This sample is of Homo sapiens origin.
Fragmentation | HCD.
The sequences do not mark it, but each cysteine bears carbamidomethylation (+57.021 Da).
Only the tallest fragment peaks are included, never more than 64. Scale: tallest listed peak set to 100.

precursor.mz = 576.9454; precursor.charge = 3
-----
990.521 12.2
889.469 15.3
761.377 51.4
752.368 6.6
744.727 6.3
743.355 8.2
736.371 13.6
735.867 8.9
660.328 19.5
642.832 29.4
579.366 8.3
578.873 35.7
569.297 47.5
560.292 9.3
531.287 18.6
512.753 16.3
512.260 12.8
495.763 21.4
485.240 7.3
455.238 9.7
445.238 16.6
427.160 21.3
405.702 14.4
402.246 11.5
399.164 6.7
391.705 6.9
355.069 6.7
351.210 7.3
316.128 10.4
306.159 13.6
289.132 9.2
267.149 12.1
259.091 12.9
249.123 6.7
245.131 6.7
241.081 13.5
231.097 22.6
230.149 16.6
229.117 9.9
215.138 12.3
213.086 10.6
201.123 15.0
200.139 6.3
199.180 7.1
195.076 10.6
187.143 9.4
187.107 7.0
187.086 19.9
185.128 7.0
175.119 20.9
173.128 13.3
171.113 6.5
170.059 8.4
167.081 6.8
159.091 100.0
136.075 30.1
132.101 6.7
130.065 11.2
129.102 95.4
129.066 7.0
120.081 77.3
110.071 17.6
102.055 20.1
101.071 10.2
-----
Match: EEWFFTKTEELNR
Confidence: 0.99
Alternative assignments: none
Elemental formula: C79H113N19O25; Calculated mass: 1727.8155 Da; Precursor error: -0.7 ppm; Intensity explained: 53%; Bonds covered: 10 of 12; Order not fixed by the main ion series: L11-N12
Ion assignments:
102.06 → a(1)
120.08 → Imm-F
159.09 → Imm-W
175.12 → y(1)
230.15 → int TK
231.10 → a(2)
241.08 → b(2)-H2O
249.12 → int FT
259.09 → b(2)
316.13 → int EW
402.25 → y(3)
427.16 → b(3)-H2O
445.24 → y(7)++
495.76 → y(8)++
531.29 → y(4)
560.29 → y(9)-H2O++
569.30 → y(9)++
642.83 → y(10)++
660.33 → y(5)
735.87 → y(11)++
736.37 → y(11)++ M+1
761.38 → y(6)
889.47 → y(7)
990.52 → y(8)